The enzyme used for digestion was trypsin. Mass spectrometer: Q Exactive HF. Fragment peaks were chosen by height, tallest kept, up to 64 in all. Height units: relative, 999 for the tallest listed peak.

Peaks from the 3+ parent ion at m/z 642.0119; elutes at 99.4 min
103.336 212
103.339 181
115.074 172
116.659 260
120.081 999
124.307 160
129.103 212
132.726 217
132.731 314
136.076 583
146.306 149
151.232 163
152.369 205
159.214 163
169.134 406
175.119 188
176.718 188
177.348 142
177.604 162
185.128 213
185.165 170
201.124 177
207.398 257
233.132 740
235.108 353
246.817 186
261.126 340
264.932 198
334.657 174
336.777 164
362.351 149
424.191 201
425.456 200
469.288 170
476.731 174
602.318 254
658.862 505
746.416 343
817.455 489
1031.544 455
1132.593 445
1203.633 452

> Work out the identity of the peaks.
175.119 is y1 +R | 746.416 is y6 | 817.455 is y7 +A | 1031.544 is y9 +DV | 1132.593 is y10 +T | 1203.633 is y11 +A | 602.318 is y11 2+ | 658.862 is y12 2+ +I | 261.126 is b2 +M(ox)L | 424.191 is b3 +Y | 233.132 is a2 | 185.128 is int. AI | 201.124 is int. SL | 235.108 is int. YA | 136.076 is immonium Y

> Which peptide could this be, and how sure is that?
M(ox)LYAIIATDVANSLEKR
Reliability: 0.99

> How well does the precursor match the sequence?
Computed m/z 642.0118, giving +0.2 ppm error.

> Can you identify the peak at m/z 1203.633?
The peak at m/z 1203.633 comes from y11, that is, the last 11 residues (ATDVANSLEKR), charge 1+.

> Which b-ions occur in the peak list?
b2 and b3.